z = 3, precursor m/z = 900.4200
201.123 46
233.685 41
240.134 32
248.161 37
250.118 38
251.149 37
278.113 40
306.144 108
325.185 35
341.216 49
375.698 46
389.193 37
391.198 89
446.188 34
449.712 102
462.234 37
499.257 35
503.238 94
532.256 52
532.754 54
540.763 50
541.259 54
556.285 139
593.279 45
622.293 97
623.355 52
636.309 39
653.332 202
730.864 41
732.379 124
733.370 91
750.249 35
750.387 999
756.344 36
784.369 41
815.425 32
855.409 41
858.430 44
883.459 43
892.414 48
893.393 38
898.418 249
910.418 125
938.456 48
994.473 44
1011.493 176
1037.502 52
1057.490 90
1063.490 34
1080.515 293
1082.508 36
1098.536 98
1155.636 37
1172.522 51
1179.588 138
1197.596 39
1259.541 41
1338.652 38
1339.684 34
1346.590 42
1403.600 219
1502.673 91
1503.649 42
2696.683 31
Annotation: 201.123 is internal-IS; 248.161 is y2; 251.149 is internal-LH; 306.144 is b2; 375.698 is y7++; 389.193 is internal-PPGH; 449.712 is b7++; 499.257 is y4; 503.238 is internal-PPGHN; 540.763 is b9-H2O++; 541.259 is b9-NH3++; 556.285 is b4; 636.309 is y6-NH3; 653.332 is y6; 732.379 is y7-H2O; 733.370 is y7-NH3; 750.387 is y7; 784.369 is b6; 892.414 is y8-H2O; 893.393 is y8-NH3; 898.418 is b7; 910.418 is y8; 994.473 is b8-NH3; 1011.493 is b8; 1057.490 is y9; 1063.490 is b19-H2O++; 1080.515 is b9-H2O; 1098.536 is b9; 1172.522 is y10; 1179.588 is b10-H2O; 1197.596 is b10; 1259.541 is y11; 1346.590 is y12; 1403.600 is y13; 1502.673 is y14
Interpretation: [+43.0058]-VYLHNNNISVVGSSDFC[+57.0215]PPGHNTK
Match confidence: 0.90
Mods: carbamylation on the N-terminus and carbamidomethylation on C17
Chemical formula: C116H175N35O38S
Calculated mass: 2698.2558 Da
Precursor mass error: -6.5 ppm
Intensity explained: 76%
Precursor neutral mass: 2698.238 Da

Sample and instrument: Organism: Homo sapiens. The method of fragmentation was HCD.